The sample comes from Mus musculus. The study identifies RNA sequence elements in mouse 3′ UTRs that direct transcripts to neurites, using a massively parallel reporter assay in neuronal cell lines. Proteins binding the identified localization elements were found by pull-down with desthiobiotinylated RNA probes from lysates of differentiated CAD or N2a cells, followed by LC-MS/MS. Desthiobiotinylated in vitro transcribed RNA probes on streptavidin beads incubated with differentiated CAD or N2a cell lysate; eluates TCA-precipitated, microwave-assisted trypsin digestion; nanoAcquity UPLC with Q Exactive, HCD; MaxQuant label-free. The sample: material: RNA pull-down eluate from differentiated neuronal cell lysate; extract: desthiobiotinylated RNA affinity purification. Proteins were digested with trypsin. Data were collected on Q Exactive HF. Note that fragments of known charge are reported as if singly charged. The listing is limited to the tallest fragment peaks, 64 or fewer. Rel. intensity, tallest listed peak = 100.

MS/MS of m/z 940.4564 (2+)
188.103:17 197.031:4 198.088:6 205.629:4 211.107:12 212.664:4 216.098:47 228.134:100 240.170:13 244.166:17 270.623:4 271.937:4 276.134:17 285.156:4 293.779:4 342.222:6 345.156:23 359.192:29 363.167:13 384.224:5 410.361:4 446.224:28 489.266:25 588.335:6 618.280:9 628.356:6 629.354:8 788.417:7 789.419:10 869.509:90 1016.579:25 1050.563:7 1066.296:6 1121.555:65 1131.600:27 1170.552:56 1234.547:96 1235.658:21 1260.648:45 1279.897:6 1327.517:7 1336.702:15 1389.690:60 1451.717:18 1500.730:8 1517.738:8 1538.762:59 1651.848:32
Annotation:
| m/z | ion |
|---|---|
| 244.166 | y2 |
| 489.266 | y5 |
| 588.335 | y6 |
| 869.509 | y9 |
| 1016.579 | y10 |
| 1131.600 | y11 |
| 1260.648 | y12 |
| 1389.690 | y13 |
| 1517.738 | y14 |
| 216.098 | b2 |
| 363.167 | b3 |
| 384.224 | y4-H2O |
| 1500.730 | y14-NH3 |
| 198.088 | b2-H2O |
| 345.156 | b3-H2O |
| 188.103 | a2 |
Putative IDs:
  NTFQEEDFPALVSSAPK	0.99
Share of listed intensity explained: 39%
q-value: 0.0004
Protein's organism: Mus musculus
Observed mass: 1878.898 Da
Order not fixed by the main ion series: N1-T2, P9-L11, S13-A15, P16-K17